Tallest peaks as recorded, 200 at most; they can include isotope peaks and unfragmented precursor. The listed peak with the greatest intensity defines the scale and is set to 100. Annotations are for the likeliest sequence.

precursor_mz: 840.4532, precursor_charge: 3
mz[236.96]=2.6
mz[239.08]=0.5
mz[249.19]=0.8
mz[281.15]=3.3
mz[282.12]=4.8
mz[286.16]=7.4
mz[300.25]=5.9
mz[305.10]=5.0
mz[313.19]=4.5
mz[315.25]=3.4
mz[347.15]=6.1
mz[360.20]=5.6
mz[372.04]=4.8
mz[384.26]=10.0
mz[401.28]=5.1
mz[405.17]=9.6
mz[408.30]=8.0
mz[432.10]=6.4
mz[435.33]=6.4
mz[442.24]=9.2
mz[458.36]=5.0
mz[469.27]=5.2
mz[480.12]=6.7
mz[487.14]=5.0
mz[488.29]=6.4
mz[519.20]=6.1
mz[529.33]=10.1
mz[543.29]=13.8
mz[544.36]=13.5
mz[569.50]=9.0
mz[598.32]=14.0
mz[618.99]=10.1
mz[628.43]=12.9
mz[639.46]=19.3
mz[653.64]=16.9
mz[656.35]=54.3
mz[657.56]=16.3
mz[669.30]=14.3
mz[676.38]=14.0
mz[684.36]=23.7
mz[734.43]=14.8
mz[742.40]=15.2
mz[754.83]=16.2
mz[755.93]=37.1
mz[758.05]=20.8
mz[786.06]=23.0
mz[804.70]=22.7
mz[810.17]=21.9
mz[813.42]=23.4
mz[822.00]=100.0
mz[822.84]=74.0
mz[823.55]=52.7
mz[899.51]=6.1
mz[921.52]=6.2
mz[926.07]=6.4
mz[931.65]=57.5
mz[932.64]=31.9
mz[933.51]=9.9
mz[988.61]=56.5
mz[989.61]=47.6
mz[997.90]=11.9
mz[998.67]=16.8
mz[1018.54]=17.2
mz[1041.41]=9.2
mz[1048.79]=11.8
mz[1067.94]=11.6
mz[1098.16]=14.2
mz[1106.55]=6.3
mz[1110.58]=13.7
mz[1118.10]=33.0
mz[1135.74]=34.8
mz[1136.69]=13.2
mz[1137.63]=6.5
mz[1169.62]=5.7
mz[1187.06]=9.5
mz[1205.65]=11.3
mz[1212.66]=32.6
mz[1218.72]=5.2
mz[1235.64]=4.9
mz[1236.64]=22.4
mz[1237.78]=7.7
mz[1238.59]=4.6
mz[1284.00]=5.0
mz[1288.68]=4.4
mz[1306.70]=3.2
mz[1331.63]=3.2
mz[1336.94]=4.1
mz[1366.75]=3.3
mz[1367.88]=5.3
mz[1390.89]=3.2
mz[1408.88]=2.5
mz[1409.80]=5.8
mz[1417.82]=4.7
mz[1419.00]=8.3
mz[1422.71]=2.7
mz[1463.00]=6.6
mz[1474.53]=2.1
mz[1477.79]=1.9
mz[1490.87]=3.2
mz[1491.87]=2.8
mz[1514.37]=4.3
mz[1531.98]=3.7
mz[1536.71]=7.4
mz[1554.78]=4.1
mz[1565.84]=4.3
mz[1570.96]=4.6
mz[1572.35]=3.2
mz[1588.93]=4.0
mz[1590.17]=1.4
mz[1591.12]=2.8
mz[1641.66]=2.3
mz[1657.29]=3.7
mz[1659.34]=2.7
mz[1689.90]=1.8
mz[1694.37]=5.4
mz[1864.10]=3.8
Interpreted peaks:
- y6, 676.38
- y9 +PTG, 931.65
- y10 +G, 988.61
- y11 +F, 1135.74
- y12 +T, 1236.64
- y12++, 618.99
- y18, 1864.10
- y22++, 1118.10
- b2 +(cam)-VE, 286.16
- b5 +TGV, 543.29
- b6 +I, 656.35
- b14, 1531.98
- b15 +G, 1588.93
- b23++, 1187.06
- y4-H2O, 458.36
- y12-H2O, 1218.72
- b9-NH3, 921.52
- b15-H2O, 1570.96
- b15-H2O++, 786.06
- a6, 628.43
- b13-H2O++ or b13-NH3++, 684.36
- y11 isotope, 1136.69
- y12 isotope, 1237.78
Plausible peptides:
  (cam)-VETGVIKPGM(ox)VVTFGPTGLSTEVK, speculative, 20%
  (cam)-VETGVLKPGM(ox)VVTFGPTGLSTEVK, speculative, 20%
  another sequence or form, tentative, 60%
I/L variants: identical fragment masses.
Measured neutral mass: 2518.338 Da

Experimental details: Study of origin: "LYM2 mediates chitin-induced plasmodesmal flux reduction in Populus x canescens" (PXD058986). The sample was prepared from Populus tremula x Populus alba. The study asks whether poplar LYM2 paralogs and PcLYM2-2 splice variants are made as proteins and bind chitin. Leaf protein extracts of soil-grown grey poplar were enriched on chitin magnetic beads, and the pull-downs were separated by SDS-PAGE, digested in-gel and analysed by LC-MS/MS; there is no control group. Sample conditions: strain: INRA 717-1B4; material: leaf; extract: chitin bead affinity pull-down, SDS-PAGE gel slice in-gel tryptic digest. Protein digestion was performed with trypsin. Run on LTQ Orbitrap Velos. Fragment m/z values are accurate only to about 0.5.